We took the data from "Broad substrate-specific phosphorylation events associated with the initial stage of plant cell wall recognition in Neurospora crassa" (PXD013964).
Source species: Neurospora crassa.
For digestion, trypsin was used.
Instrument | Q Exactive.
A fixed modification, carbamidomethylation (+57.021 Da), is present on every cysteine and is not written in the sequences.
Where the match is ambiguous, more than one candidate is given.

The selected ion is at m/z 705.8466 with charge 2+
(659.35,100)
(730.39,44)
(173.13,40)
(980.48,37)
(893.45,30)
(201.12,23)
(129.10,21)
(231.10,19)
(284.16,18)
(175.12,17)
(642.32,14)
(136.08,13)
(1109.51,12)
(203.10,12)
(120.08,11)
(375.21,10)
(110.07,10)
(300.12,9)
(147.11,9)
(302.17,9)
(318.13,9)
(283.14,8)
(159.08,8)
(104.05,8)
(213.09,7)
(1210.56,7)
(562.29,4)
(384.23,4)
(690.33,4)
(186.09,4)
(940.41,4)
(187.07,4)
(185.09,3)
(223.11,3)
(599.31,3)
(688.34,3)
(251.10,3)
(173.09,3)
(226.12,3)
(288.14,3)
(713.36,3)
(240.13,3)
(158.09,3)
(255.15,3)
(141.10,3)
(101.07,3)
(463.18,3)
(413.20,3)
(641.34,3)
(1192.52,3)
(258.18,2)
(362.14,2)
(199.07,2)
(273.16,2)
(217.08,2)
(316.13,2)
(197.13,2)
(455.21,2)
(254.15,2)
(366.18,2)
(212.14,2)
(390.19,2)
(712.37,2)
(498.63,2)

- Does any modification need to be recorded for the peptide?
  No modification to report.

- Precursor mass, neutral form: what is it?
  That works out to 1409.679 Da: (m/z − 1.00728) × 2.

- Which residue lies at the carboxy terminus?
  Arginine (R)

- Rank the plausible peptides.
  SLTESYAPGAGTTR (99%)

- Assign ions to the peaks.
  136.08,Y immonium
158.09,y1-NH3
159.08,internal GT
173.13,a2
175.12,y1
185.09,internal TT-H2O
186.09,internal GAG
201.12,b2
203.10,internal TT
213.09,internal TE-H2O
217.08,internal ES
223.11,internal SY-CO
226.12,internal APG
231.10,internal TE
251.10,internal SY
283.14,internal PGAG
284.16,b3-H2O
300.12,internal TES-H2O
302.17,b3
318.13,internal TES
413.20,b4-H2O
562.29,y6
641.34,y7-H2O
642.32,y7-NH3
659.35,y7
712.37,y8-H2O
713.36,y8-NH3
730.39,y8
893.45,y9
980.48,y10
1210.56,y12

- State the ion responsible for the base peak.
  Assignment for m/z 659.35: y7, i.e. the last 7 residues (PGAGTTR), charge 1+.

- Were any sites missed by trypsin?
  There are none.

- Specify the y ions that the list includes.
  y1, y6, y7, y8, y9, y10 and y12.

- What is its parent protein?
  Chitin synthase 1 (chs-1, P29070), residues 62 to 75.